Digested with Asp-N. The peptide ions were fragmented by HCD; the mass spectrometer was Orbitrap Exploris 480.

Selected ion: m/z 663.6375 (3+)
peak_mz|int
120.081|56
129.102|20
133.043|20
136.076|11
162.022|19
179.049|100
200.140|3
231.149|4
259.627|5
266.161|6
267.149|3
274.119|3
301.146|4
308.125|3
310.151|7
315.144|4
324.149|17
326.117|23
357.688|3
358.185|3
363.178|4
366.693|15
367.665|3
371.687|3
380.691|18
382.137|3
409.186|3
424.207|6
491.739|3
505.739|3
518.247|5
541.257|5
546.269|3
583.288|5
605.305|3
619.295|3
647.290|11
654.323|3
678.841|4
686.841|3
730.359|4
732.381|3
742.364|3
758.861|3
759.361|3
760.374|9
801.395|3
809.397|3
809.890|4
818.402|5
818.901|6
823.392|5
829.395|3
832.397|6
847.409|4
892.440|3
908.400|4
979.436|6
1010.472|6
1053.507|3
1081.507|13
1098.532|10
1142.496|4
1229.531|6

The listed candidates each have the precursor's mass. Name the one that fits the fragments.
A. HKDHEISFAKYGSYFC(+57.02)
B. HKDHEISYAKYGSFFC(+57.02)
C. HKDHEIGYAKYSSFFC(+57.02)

B: HKDHEISYAKYGSFFC(+57.02). Counting the matched b and y ions gives 15 for A, 23 for B and 12 for C.

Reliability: almost certain, 99%
Annotated peaks:
| m/z | ion |
|---|---|
| 179.049 | y1 |
| 120.081 | immonium F |
| 326.117 | y2 |
| 133.043 | immonium C(cam) |
| 380.691 | b6^2 |
| 324.149 | b5^2 |
| 1081.507 | b9 |
| 136.076 | immonium Y |
| 647.290 | b5 |
| 760.374 | b6 |
| 979.436 | y8 |
| 832.397 | b14^2 |
| 1010.472 | b8 |
| 266.161 | b2 |
| 1229.531 | y10 |
| 424.207 | b7^2 |
| 259.627 | b4^2 |
| 518.247 | b4 |
| 823.392 | b14-H2O^2 |
| 541.257 | b9^2 |
| 908.400 | y7 |
| 847.409 | b7 |
| 315.144 | b5-H2O^2 |
| 363.178 | b3-H2O |
| 1142.496 | y9 |
| 382.137 | int DHE |
| 829.395 | b7-H2O |
| 505.739 | b8^2 |
| 759.361 | b13^2 M+1 |
| 1053.507 | a9 |
| 732.381 | a6 |
| 308.125 | int YGS |
| 758.861 | b13^2 |
| 619.295 | a5 |
| 605.305 | b10^2 |
| 686.841 | b11^2 |
| 742.364 | b6-H2O |
| 200.140 | int AK |
| 371.687 | b6-H2O^2 |